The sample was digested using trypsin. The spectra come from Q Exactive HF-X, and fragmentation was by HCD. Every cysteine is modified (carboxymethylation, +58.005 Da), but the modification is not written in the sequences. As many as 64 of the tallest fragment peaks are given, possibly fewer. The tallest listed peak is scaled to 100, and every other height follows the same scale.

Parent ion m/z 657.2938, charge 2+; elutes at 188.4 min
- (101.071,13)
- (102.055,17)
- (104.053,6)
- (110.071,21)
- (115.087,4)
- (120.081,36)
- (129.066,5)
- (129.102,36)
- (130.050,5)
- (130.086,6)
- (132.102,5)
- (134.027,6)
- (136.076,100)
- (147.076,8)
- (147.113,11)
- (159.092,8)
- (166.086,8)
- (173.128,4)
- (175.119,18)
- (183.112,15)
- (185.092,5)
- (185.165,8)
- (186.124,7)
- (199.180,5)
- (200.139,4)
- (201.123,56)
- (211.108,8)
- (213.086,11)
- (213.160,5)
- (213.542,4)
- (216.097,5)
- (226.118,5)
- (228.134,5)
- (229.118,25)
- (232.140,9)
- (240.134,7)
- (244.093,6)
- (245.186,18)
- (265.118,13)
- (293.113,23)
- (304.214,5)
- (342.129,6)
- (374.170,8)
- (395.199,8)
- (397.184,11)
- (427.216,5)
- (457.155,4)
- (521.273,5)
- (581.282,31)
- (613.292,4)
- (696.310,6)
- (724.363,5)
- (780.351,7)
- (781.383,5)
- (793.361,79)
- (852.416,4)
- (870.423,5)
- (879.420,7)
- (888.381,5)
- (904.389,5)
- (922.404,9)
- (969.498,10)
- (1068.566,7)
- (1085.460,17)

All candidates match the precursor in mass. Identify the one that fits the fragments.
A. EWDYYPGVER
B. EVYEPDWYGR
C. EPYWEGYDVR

Selected: B, EVYEPDWYGR.

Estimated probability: 99%
Peak assignments:
- y1, 175.119
- y2, 232.140
- y3, 395.199
- y4, 581.282
- y5, 696.310
- y6, 793.361
- y6++, 397.184
- y7, 922.404
- y8, 1085.460
- b2, 229.118
- y7-H2O, 904.389
- b2-H2O, 211.108
- b3-H2O, 374.170
- a1, 102.055
- a2, 201.123
- int. PD-CO, 185.092
- int. PD, 213.086
- int. YE-CO, 265.118
- int. YE, 293.113
- int. EPD, 342.129
- immonium Y, 136.076
- immonium W, 159.092